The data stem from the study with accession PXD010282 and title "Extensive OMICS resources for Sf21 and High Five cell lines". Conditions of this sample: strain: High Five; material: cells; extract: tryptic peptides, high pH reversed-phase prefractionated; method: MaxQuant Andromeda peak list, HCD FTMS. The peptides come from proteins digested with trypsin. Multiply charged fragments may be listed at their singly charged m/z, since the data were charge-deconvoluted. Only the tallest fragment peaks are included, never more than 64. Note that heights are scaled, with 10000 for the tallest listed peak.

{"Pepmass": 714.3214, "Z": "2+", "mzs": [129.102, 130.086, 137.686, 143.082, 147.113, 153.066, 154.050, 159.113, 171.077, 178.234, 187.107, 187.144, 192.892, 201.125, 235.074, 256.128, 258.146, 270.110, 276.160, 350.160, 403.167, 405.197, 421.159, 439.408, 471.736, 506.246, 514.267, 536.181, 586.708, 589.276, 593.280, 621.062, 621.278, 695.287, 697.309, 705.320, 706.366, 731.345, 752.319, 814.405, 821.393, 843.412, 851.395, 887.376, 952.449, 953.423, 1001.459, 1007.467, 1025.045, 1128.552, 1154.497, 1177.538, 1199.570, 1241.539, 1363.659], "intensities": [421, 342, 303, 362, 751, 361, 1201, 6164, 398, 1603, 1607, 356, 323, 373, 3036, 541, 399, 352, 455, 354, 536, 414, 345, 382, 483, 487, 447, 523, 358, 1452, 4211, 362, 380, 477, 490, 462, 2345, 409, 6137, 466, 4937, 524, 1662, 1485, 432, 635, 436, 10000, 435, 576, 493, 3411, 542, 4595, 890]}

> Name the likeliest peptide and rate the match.
SVSM(ox)WDISTEEK
Certainty: almost certain

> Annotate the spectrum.
129.102 (y1-H2O) | 130.086 (y1-NH3) | 147.113 (y1) | 159.113 (a2) | 187.107 (b2) | 201.125 (int IS) | 235.074 (int SM(ox)) | 256.128 (b3-H2O) | 258.146 (y2-H2O) | 276.160 (y2) | 403.167 (b4-H2O) | 405.197 (y3) | 506.246 (y4) | 536.181 (int SM(ox)WD) | 589.276 (y10-CH4SO^2+) | 593.280 (y5) | 621.278 (y10^2+) | 705.320 (prec-H2O^2+) | 706.366 (y6) | 821.393 (y7) | 1007.467 (y8) | 1154.497 (y9) | 1177.538 (y10-CH4SO) | 1241.539 (y10)